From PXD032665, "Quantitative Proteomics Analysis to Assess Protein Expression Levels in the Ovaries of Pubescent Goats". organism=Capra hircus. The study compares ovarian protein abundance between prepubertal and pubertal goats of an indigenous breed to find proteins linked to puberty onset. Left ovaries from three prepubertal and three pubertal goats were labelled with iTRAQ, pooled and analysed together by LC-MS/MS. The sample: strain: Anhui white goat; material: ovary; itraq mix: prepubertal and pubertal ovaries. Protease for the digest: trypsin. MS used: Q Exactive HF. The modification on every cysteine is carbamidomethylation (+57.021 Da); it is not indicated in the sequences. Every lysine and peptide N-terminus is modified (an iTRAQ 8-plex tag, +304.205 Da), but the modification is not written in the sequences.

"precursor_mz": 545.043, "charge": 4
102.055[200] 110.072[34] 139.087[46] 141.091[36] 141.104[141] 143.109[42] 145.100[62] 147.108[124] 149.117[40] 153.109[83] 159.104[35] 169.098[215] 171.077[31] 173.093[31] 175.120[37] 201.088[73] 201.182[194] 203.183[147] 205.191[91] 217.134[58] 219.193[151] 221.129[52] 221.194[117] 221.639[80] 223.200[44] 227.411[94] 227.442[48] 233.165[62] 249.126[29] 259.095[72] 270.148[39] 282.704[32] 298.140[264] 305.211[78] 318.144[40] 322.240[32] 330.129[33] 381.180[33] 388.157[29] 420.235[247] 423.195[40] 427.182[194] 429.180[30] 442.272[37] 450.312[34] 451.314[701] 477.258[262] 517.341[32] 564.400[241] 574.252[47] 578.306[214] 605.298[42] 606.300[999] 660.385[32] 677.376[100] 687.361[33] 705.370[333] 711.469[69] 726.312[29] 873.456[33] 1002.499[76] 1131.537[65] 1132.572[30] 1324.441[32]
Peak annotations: 451.31 y1 +K, 564.40 y2 +I, 282.70 y2²⁺, 711.47 y3 +F, 420.24 b1 +D, 477.26 b2 +G, 606.30 b3 +E, 705.37 b4 +V, 873.46 b6 +PA, 1002.50 b7 +E, 1131.54 b8 +E, 687.36 b4-H2O, 578.31 a3, 677.38 a4, 169.10 PA internal, 173.09 AE-CO internal, 201.09 AE internal, 298.14 PAE internal, 330.13 AEE internal, 427.18 PAEE internal, 574.25 PAEEF internal, 102.06 imm E, 305.21 intact tag
Proposed peptide: DGEVPAEEFSTFIK
Certainty: confident
Elemental formula: C85[13C]14H153N21[15N]2O31; Calculated mass: 2176.1513 Da; Intensity explained: 65%; Backbone bonds with an ion: 10 of 13; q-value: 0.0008; Measured neutral mass: 2176.143 Da